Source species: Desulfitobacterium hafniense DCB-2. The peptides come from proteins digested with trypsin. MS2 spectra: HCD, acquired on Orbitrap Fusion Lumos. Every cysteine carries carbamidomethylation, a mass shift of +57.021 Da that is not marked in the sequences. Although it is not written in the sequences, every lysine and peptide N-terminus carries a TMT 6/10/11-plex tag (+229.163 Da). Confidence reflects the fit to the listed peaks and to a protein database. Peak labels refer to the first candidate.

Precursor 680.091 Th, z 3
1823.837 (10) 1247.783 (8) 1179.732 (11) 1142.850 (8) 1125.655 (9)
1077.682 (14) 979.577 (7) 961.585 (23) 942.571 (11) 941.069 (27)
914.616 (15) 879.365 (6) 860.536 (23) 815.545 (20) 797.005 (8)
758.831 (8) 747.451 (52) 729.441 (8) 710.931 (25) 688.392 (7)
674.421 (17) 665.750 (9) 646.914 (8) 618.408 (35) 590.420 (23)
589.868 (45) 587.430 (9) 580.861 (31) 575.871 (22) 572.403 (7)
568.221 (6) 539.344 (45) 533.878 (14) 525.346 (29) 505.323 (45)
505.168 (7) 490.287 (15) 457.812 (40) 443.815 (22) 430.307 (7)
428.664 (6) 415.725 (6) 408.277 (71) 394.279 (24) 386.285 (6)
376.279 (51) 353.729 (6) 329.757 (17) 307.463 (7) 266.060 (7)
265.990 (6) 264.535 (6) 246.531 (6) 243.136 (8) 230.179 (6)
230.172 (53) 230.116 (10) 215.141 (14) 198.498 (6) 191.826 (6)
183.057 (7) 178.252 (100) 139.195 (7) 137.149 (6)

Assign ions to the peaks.
376.279 = y1 +K | 505.323 = y2 +E | 618.408 = y3 +L | 747.451 = y4 +E | 860.536 = y5 +I | 961.585 = y6 +T | 587.430 = b1 +K | 815.545 = b3 +VE | 408.277 = b3^2 | 914.616 = b4 +V | 457.812 = b4^2 | 1077.682 = b5 +Y | 539.344 = b5^2 | 589.868 = b6^2 +T | 710.931 = b8^2 +IE | 729.441 = y4-H2O | 580.861 = b6-H2O^2 | 674.421 = precursor-NH3^3 | 215.141 = internal TI | 243.136 = internal IE | 230.172 = cleaved tag

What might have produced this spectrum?
KVEVYTIELEK [0.99]